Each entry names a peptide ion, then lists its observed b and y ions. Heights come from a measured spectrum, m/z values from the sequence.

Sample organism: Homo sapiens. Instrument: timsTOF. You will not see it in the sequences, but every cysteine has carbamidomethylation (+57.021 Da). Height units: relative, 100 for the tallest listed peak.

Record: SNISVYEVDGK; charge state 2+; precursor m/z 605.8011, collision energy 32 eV
[319.161:64] = y3
[402.198:42] = b4
[418.230:49] = y4
[501.267:61] = b5
[547.272:71] = y5
[710.336:62] = y6
[809.404:40] = y7
[896.436:100] = y8
[1009.520:35] = y9

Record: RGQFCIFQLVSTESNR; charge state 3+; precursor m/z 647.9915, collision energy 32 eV
[325.147:31] = b5^2
[342.188:23] = b3
[376.194:40] = y3
[381.689:49] = b6^2
[489.257:28] = b4
[505.237:32] = y4
[517.267:63] = y9^2
[519.253:56] = b8^2
[575.795:27] = b9^2
[606.284:44] = y5
[625.329:24] = b10^2
[649.287:49] = b5
[693.316:100] = y6
[762.372:36] = b6
[792.385:56] = y7
[905.469:30] = y8
[909.440:19] = b7
[1033.527:29] = y9
[1037.499:34] = b8
[1150.583:19] = b9

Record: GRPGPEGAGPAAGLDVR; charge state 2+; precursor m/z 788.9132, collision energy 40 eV
[274.187:100] = y2
[502.298:54] = y4
[651.321:20] = b7
[722.358:98] = b8
[798.447:18] = y8
[926.505:28] = y10
[947.469:15] = b11
[1266.644:52] = y14
[1303.639:36] = b15

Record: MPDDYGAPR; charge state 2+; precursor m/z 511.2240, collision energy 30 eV
[344.127:45] = b3
[400.230:100] = y4
[459.154:7] = b4
[563.294:71] = y5
[678.321:17] = y6
[793.348:72] = y7
[890.400:51] = y8

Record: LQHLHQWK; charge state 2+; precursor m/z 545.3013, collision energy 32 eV
[333.192:44] = y2
[379.209:89] = b3
[461.251:56] = y3
[598.310:78] = y4
[629.352:14] = b5
[711.394:58] = y5
[757.410:100] = b6
[848.453:64] = y6
[943.490:43] = b7

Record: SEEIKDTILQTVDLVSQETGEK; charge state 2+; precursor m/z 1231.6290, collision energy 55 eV
[217.082:100] = b2
[333.177:51] = y3
[434.225:56] = y4
[459.209:31] = b4
[563.267:44] = y5
[587.304:29] = b5
[702.330:54] = b6
[778.358:39] = y7
[803.378:44] = b7
[877.426:52] = y8
[916.462:69] = b8
[990.510:39] = y9
[1029.546:18] = b9
[1204.606:14] = y11
[1357.721:27] = b12
[1433.712:16] = y13
[1585.832:68] = b14

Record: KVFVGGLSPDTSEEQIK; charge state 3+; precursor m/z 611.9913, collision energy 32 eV
[388.255:35] = y3
[417.714:59] = y7^2
[517.298:44] = y4
[523.754:68] = y9^2
[588.350:20] = b6
[646.341:69] = y5
[701.434:100] = b7
[730.367:25] = y14^2
[733.373:79] = y6
[788.466:39] = b8
[834.420:97] = y7
[949.447:38] = y8
[1000.546:74] = b10
[1046.500:72] = y9
[1133.532:18] = y10

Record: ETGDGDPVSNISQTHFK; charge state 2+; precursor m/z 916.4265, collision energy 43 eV
[403.146:61] = b4
[431.240:100] = y3
[575.194:32] = b6
[672.247:32] = b7
[747.378:80] = y6
[771.316:49] = b8
[860.462:16] = y7
[1061.537:31] = y9

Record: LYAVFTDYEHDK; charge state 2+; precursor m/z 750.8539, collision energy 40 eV
[277.155:72] = b2
[348.192:68] = b3
[399.199:90] = y3
[447.260:100] = b4
[528.241:73] = y4
[594.329:38] = b5
[691.305:71] = y5
[695.376:64] = b6
[806.332:38] = y6
[907.379:88] = y7
[1054.448:100] = y8
[1153.516:28] = y9
[1224.553:16] = y10

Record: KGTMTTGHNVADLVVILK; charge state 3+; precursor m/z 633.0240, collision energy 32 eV
[260.197:100] = y2
[373.281:27] = y3
[407.697:85] = b8^2
[418.212:39] = b4
[464.719:86] = b9^2
[472.349:47] = y4
[514.253:65] = b10^2
[607.285:53] = b12^2
[610.872:52] = y11^2
[663.827:46] = b13^2
[677.329:59] = b7
[684.502:28] = y6
[713.361:86] = b14^2
[740.430:35] = y14^2
[762.896:48] = b15^2
[799.529:57] = y7
[814.388:25] = b8
[856.474:28] = y16^2
[870.566:70] = y8
[875.980:92] = b17^2
[884.985:56] = y17^2
[969.634:13] = y9
[1083.677:42] = y10

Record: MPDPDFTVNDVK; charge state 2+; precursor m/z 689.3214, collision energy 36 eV
[344.127:100] = b3
[556.207:83] = b5
[574.320:76] = y5
[675.367:13] = y6
[804.323:73] = b7
[822.436:69] = y7
[903.392:58] = b8
[1034.515:63] = y9
[1149.542:63] = y10
[1246.595:52] = y11

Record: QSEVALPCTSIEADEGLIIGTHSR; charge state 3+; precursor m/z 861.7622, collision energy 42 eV
[392.227:48] = y7^2
[500.258:90] = y4
[515.246:25] = b5
[557.279:82] = y5
[628.330:82] = b6
[670.363:19] = y6
[783.447:50] = y7
[978.478:100] = y18^2
[1035.020:52] = y19^2
[1070.539:51] = y20^2
[1082.595:60] = y10
[1268.659:36] = y12
[1315.620:22] = b12
[1510.786:8] = y14

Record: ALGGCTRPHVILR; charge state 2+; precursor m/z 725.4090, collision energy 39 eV
[299.171:73] = b4
[401.287:100] = y3
[500.355:84] = y4
[637.414:84] = y5
[716.351:72] = b7
[734.467:56] = y6
[1208.668:16] = y10
[1275.699:76] = b12